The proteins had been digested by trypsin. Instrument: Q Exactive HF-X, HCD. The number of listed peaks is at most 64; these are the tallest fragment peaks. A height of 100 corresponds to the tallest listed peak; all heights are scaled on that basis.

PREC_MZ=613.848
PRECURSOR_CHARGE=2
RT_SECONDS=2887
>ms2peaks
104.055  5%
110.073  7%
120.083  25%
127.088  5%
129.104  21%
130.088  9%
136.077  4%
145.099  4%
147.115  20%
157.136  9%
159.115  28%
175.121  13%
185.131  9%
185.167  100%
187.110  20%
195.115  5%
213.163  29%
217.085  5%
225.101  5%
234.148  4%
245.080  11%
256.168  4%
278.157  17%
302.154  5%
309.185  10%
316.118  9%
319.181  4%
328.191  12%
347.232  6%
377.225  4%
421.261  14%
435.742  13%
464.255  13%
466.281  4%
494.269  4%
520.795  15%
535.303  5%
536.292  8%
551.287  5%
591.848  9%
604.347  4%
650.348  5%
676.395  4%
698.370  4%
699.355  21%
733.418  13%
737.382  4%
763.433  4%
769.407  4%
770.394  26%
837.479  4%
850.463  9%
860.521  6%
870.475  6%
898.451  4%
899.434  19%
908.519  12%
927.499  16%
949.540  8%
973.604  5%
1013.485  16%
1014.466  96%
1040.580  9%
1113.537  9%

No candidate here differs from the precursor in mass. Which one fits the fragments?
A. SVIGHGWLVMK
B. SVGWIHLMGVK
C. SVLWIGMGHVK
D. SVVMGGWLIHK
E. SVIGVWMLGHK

Candidate A. b and y ions matched: 15 for A, 4 for B, 6 for C, 5 for D and 8 for E.

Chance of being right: 99%
Peak assignments:
147.115	y1
278.157	y2
377.225	y3
676.395	y5
733.418	y6
870.475	y7
435.742	y7++
927.499	y8
464.255	y8++
1040.580	y9
520.795	y9++
187.110	b2
737.382	b7
850.463	b8
949.540	b9
129.104	y1-H2O
130.088	y1-NH3
159.115	a2
104.055	M immonium
110.073	H immonium